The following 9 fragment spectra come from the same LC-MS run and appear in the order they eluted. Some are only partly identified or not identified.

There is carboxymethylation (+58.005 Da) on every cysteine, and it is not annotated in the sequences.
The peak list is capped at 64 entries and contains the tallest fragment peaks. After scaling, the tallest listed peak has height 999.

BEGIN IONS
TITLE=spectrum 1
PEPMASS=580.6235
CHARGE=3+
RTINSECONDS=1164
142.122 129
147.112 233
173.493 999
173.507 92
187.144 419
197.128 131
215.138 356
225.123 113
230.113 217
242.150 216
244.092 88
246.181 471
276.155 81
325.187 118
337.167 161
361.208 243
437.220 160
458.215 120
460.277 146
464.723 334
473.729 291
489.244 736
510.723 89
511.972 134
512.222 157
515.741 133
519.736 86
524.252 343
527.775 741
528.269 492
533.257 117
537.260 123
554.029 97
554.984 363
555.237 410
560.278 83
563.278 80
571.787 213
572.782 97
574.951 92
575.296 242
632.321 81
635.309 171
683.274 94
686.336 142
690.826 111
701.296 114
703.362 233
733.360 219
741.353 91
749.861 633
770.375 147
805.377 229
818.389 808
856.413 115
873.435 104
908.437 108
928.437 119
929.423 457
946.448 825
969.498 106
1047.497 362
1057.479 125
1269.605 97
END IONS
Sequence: LQTQNGELSHQVEEK 0.99
Modified residues: none
Monoisotopic mass: 1738.8486 Da
Precursor error: +0.0 ppm
Intensity explained: 16%
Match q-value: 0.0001
Labelled peaks:
749.86	y13(2+)
147.11	y1
805.38	y14-NH3(2+)
242.15	b2
635.31	y11(2+)
325.19	b3-H2O
856.41	y7
225.12	b2-NH3
690.83	y12-NH3(2+)
969.50	y8
1269.61	y11
574.95	parent-NH3(3+)
741.35	y13-NH3(2+)
276.16	y2
632.32	y5

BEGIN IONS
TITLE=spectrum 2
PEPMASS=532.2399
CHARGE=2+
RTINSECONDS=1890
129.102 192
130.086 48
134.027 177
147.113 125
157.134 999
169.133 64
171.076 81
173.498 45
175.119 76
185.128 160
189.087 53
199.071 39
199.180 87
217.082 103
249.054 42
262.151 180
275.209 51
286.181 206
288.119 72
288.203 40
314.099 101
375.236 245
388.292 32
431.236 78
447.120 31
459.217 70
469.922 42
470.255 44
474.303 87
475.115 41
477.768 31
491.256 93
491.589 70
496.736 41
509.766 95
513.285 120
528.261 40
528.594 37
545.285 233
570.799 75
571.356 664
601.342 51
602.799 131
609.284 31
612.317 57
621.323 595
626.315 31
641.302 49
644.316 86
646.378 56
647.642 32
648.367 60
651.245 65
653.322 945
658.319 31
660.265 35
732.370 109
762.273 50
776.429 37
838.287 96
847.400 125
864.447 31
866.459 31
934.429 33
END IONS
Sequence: ESDCPVLSR 0.99
Modified residues: only the fixed ones
Monoisotopic mass: 1062.4652 Da
Precursor error: +0.1 ppm
Intensity explained: 26%
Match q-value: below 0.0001
Labelled peaks:
571.36	y5
375.24	y3
286.18	y5(2+)
262.15	y2
847.40	y7
732.37	y6
217.08	b2
314.10	b3-H2O
474.30	y4
175.12	y1
189.09	a2
475.12	b4-H2O
199.07	b2-H2O
934.43	y8

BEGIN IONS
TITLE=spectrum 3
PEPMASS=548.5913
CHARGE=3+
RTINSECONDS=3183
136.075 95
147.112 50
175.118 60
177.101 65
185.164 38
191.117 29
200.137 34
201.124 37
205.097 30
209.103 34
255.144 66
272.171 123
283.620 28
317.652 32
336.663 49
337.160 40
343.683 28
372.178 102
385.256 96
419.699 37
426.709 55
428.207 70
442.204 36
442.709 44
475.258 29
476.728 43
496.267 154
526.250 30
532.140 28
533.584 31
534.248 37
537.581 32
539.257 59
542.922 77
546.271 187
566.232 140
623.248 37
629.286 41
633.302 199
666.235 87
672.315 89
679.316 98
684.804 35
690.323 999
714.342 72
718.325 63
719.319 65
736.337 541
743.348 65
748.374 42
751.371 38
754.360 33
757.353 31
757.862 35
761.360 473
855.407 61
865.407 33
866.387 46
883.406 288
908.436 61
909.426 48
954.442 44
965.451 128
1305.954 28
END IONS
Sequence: AHNQDLGFAGSCLPR 0.98
Modified residues: only the fixed ones
Monoisotopic mass: 1642.7522 Da
Precursor error: -0.1 ppm
Intensity explained: 70%
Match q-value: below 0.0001
Labelled peaks:
690.32	y6
736.34	b7
761.36	y7
883.41	b8
633.30	y5
546.27	y4
566.23	b5
965.45	y9
272.17	y2
372.18	y7-H2O(2+)
679.32	b6
385.26	y3
672.32	y6-H2O
255.14	y2-NH3
743.35	y7-H2O
177.10	internal GF-CO
855.41	a8
908.44	y8
175.12	y1
336.66	y6-H2O(2+)
866.39	b8-NH3
954.44	b9
442.20	b8(2+)
209.10	b2
205.10	internal GF
283.62	b5(2+)

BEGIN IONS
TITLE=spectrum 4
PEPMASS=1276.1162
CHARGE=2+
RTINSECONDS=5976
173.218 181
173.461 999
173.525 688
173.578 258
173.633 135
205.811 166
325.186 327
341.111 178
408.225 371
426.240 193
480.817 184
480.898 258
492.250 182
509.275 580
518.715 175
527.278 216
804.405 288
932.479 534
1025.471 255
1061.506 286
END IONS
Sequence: NPLTTPLSGCTFTVEGAGLTEEQK 0.90
Modified residues: only the fixed ones
Monoisotopic mass: 2550.2159 Da
Precursor error: +0.7 ppm
Intensity explained: 47%
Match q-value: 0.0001
Labelled peaks:
509.28	b5-H2O
932.48	y9
408.23	b4-H2O
325.19	b3
804.41	y7
1061.51	y10
1025.47	b10-NH3
527.28	b5
426.24	b4

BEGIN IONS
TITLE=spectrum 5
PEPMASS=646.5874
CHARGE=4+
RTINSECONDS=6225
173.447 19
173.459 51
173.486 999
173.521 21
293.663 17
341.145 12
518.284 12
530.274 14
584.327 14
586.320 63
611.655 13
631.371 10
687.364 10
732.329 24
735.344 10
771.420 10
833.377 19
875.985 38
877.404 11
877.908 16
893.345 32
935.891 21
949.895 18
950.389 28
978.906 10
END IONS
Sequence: RSQSASDTPLSQHTLETLLEEIK 0.60
Labelled peaks:
875.99	y15(2+)
732.33	b7
833.38	b8
530.27	b5
584.33	y15(3+)
518.28	y4
631.37	y5

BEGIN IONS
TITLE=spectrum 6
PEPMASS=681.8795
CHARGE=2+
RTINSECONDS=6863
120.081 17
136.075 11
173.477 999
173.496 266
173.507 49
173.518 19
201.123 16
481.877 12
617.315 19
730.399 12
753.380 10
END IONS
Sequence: TVYVAVLPTTADL 0.90
Modified residues: none
Monoisotopic mass: 1361.7442 Da
Precursor error: +0.2 ppm
Intensity explained: 4%
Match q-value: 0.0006
Taxon: Sus scrofa
Labelled peaks:
617.32	y6
201.12	b2
730.40	y7
136.08	Y immonium

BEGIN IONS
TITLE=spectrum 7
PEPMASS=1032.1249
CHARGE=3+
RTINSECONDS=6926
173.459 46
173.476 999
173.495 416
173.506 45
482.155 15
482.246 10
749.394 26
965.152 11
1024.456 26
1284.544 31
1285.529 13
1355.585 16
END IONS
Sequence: QFASSCYQDPVTLQLACVCNPGYIGSR 0.60
Labelled peaks:
1284.54	b11
749.39	y7
1024.46	y9
1355.59	y12

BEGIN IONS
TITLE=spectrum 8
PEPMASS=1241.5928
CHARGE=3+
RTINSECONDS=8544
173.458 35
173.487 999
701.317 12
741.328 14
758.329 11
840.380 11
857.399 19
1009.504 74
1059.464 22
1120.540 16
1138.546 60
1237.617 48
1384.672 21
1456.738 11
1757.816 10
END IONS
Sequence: VSAENEAGVSDPSEILGPLTADDAFVEPTMDLSAFK 0.60
Labelled peaks:
1009.50	y9
1138.55	y10
1237.62	y11
1059.46	b11
1384.67	y12
857.40	b9
1120.54	y10-H2O
701.32	b7
758.33	b8
840.38	b9-NH3

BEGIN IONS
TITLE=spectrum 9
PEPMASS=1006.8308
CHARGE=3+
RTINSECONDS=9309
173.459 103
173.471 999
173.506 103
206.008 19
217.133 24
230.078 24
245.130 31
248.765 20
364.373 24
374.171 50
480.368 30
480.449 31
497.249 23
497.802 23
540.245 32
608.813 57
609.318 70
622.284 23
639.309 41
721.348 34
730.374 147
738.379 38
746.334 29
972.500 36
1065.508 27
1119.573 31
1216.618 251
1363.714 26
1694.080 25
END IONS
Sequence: DNNPVVVLENELM(ox)YGVPFELPAEAQSK 0.90
Modified residues: oxidation on M13
Monoisotopic mass: 3017.4692 Da
Precursor error: +0.5 ppm
Intensity explained: 35%
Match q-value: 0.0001
Taxon: Sus scrofa
Labelled peaks:
1216.62	y11
730.37	y7
609.32	y11(2+)+i
608.81	y11(2+)
374.17	internal PFE
639.31	b6
738.38	b7
972.50	y9
721.35	b7-NH3
540.25	b5
1119.57	y10
230.08	b2
622.28	b6-NH3

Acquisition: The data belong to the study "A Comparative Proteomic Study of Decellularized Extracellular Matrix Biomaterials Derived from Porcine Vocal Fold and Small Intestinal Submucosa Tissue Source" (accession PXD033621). The sample originates from Sus scrofa. Sample details: material: vocal fold; treatment: decellularized. Proteins were digested with trypsin. Instrument | Orbitrap Fusion.